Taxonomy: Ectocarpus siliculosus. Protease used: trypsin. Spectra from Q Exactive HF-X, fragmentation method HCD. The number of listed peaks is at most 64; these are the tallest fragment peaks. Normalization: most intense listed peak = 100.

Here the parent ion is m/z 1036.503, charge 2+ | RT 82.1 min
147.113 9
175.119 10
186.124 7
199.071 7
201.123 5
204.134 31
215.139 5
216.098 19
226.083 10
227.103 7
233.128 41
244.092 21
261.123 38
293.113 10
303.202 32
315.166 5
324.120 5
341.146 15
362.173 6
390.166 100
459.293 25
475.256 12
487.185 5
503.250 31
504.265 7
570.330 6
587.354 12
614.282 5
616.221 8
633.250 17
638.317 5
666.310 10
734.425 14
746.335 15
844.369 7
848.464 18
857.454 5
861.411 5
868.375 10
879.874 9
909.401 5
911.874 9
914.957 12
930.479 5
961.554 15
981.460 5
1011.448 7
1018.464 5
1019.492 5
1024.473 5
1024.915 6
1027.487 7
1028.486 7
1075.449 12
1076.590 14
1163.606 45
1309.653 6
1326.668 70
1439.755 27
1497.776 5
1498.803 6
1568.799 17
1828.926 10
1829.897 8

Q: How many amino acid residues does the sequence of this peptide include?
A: Residues: 18.

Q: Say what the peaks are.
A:
147.113: y1
186.124: y2-H2O
204.134: y2
216.098: a2
226.083: b2-H2O
227.103: int. EP
233.128: int. PY-CO
244.092: b2
261.123: int. PY
293.113: int. YE
303.202: y3
324.120: b3-NH3
341.146: b3
390.166: int. EPY
459.293: y5
487.185: b4-NH3
503.250: int. PYEI
570.330: y6-NH3
587.354: y6
616.221: b5-NH3
633.250: b5
666.310: int. PYEIY
734.425: y7
746.335: b6
848.464: y8
909.401: b7
914.957: y16++
961.554: y9
1027.487: parent-H2O++
1163.606: y11
1309.653: y12-NH3
1326.668: y12
1439.755: y13
1568.799: y14
1828.926: y16

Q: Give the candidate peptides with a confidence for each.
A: NEPYEIYSDLNFQGVVGK
Confidence: 0.99

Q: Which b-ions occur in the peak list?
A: b2, b3, b5, b6 and b7.